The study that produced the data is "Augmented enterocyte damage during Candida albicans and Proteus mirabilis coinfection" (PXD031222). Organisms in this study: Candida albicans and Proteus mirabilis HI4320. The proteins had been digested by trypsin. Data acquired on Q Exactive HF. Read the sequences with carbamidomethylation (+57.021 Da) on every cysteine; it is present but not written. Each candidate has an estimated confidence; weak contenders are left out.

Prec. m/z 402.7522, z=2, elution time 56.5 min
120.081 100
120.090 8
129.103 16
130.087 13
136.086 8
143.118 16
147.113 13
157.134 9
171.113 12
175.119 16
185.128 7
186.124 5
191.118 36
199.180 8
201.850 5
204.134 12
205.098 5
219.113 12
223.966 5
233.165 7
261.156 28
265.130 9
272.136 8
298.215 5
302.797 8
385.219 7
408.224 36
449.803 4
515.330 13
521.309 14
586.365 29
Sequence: VAIIFGGK - 99%
Chemical formula: C39H65N9O9 | Precursor mass error: -0.8 ppm | Share of listed intensity explained: 61% | Bonds covered: 6 of 7 | From protein: D-alanine--D-alanine ligase (ddl, B4ETX3) | Precursor neutral mass: 803.490 Da | Residues the ladder does not order: V1-A2
Peaks accounted for: 147.11 is y1, 204.13 is y2, 261.16 is y3, 408.22 is y4, 521.31 is y5, 171.11 is b2, 129.10 is y1-H2O, 130.09 is y1-NH3, 186.12 is y2-H2O, 143.12 is a2, 157.13 is int(AI-CO), 185.13 is int(AI), 205.10 is int(FG), 298.22 is int(AII), 120.08 is immonium F